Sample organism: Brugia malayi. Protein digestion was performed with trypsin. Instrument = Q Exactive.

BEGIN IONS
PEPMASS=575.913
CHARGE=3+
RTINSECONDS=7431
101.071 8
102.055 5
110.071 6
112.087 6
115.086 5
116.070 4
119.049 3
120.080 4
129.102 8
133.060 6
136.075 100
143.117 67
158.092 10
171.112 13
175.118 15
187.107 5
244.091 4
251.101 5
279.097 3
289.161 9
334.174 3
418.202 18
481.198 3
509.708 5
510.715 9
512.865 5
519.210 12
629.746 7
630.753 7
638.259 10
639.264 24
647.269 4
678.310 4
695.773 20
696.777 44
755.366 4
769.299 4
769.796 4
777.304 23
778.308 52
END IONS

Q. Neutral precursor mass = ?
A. Taking the proton mass 1.00728 off the m/z and then multiplying by 3 gives 1724.717 Da.

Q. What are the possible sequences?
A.
* GLYDQEGC[+57.0215]RNDEGGR 99%

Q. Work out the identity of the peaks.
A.
ion	m/z
imm. Q	101.071
imm. E	102.055
imm. R-NH3	112.087
imm. Y	136.075
a2	143.117
y1-NH3	158.092
b2	171.112
y1	175.118
int DQ	244.091
int YD-CO	251.101
int YD	279.097
y3	289.161
b3	334.174
y4	418.202
y9²⁺	510.715
y13³⁺	519.210
y11-NH3²⁺	630.753
y11²⁺	639.264
y6	647.269
y12²⁺	696.777
y13-H2O²⁺	769.299
y13-NH3²⁺	769.796
y13²⁺	778.308